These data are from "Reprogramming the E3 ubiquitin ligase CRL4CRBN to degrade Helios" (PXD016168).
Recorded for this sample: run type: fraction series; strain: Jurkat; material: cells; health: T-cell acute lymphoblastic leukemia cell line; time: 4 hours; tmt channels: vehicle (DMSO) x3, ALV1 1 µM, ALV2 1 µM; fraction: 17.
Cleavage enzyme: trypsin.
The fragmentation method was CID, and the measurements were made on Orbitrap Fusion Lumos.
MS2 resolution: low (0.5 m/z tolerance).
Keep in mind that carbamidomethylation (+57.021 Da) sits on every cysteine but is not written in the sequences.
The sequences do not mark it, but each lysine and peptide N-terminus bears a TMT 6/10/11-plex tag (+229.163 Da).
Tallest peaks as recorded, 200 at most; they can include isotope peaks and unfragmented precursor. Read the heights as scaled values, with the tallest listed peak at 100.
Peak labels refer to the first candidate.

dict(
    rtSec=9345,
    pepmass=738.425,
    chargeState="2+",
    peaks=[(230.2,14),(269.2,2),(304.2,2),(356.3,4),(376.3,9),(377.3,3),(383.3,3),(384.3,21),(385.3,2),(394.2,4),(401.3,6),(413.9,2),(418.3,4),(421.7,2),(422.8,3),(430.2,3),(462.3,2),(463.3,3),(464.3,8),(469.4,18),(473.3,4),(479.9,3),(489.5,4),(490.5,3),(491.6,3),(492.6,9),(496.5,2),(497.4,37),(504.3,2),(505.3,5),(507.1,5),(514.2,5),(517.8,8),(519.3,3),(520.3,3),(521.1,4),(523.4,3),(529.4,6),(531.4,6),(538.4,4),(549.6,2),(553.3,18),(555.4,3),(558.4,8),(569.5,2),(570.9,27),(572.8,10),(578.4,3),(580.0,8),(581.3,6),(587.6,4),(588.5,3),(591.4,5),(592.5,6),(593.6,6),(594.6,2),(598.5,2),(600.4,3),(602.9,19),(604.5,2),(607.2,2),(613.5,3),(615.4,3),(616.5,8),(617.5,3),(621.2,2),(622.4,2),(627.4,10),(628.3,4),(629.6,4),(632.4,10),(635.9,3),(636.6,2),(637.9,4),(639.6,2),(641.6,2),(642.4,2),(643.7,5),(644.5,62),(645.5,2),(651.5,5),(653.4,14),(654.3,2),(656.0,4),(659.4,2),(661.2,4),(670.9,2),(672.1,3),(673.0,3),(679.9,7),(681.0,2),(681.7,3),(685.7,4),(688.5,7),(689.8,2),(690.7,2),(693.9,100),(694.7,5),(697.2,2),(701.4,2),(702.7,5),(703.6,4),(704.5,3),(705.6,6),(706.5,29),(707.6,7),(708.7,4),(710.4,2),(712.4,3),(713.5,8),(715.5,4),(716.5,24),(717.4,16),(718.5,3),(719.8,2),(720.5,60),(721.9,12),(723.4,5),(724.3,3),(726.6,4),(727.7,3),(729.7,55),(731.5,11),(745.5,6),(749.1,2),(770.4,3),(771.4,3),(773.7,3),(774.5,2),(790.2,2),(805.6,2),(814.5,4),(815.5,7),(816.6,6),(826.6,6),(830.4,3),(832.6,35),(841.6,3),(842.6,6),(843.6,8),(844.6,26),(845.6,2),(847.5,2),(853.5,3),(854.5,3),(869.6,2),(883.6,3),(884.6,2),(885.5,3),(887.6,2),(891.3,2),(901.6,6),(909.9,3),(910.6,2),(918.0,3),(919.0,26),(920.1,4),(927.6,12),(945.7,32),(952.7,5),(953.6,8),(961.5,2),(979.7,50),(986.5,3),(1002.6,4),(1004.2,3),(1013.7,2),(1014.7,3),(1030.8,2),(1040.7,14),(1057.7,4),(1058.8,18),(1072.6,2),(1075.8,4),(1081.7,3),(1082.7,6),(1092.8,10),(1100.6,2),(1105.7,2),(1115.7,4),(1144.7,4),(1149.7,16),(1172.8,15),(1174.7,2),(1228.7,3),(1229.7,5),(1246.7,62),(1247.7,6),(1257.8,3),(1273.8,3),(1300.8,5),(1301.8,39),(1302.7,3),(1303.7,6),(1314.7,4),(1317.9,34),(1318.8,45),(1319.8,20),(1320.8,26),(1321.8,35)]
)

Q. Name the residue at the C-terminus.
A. Arginine, R.

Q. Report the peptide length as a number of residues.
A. 11 amino acid residues.

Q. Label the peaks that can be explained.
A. 304.2 (y2), 418.3 (y3), 531.4 (y4), 632.4 (y5), 745.5 (y6), 832.6 (y7), 979.7 (y8), 1092.8 (y9), 1149.7 (y10), 384.3 (b2), 497.4 (b3), 644.5 (b4), 731.5 (b5), 844.6 (b6), 945.7 (b7), 1058.8 (b8), 1172.8 (b9), 1301.8 (b10), 627.4 (b4-NH3), 826.6 (b6-H2O), 927.6 (b7-H2O), 1040.7 (b8-H2O), 356.3 (a2), 469.4 (a3), 616.5 (a4), 729.7 (parent-H2O(2+)), 385.3 (b2+i), 628.3 (b4-NH3+i), 645.5 (b4+i), 845.6 (b6+i), 1302.7 (b10+i)

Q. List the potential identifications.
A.
1. PGLFSLTLNER: almost certain, 99%

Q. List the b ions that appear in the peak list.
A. b2, b3, b4, b5, b6, b7, b8, b9 and b10.

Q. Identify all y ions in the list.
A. y2, y3, y4, y5, y6, y7, y8, y9 and y10.

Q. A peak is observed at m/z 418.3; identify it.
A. m/z 418.3 is labelled y3, which refers to the last 3 residues (NER), charge 1+.

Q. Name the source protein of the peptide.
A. Acid ceramidase (ASAH1, Q13510), residues 216 to 226.